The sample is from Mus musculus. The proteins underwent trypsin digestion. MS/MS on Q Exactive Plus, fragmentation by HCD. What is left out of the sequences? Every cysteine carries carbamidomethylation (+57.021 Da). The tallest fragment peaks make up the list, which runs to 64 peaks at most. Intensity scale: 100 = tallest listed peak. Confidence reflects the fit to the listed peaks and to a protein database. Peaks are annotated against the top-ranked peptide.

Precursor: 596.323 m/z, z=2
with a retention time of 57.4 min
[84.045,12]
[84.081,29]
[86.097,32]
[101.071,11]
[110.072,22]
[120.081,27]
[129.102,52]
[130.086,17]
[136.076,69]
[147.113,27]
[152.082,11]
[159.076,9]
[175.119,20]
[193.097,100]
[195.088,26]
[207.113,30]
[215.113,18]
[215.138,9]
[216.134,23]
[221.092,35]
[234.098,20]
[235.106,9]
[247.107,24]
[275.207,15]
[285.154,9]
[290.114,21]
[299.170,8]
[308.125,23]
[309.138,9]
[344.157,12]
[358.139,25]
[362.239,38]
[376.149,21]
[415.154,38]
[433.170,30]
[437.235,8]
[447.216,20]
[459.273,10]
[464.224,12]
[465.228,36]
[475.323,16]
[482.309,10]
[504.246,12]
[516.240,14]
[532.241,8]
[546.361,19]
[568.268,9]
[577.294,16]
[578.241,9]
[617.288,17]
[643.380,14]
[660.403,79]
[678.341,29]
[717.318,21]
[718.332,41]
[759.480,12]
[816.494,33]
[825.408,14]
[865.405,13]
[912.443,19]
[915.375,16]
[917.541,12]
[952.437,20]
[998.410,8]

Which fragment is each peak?
y1 +K	147.11
y2 +K	275.21
y3 +S	362.24
y4 +I	475.32
y5 +A	546.36
y6 +N	660.40
y8 +GV	816.49
y9 +T	917.54
y9^2	459.27
b3 +[-17.0265]-QYT	376.15
b4 +G	433.17
b5 +V	532.24
b7 +NA	717.32
y1-18	129.10
y1-17	130.09
y6-17	643.38
b3-18	358.14
a1	84.05
a2	247.11
a5	504.25
int TG	159.08
int SK	216.13
int VNA	285.15
int NAI	299.17
imm(K-17)	84.08
imm(L/I)	86.10
imm(Q)	101.07
imm(Y)	136.08

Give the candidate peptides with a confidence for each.
[-17.0265]-QYTGVNAISKK [very high]

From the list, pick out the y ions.
y1, y2, y3, y4, y5, y6, y8 and y9.

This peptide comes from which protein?
Actin-related protein 3 (Actr3, Q99JY9), residues 255 to 265.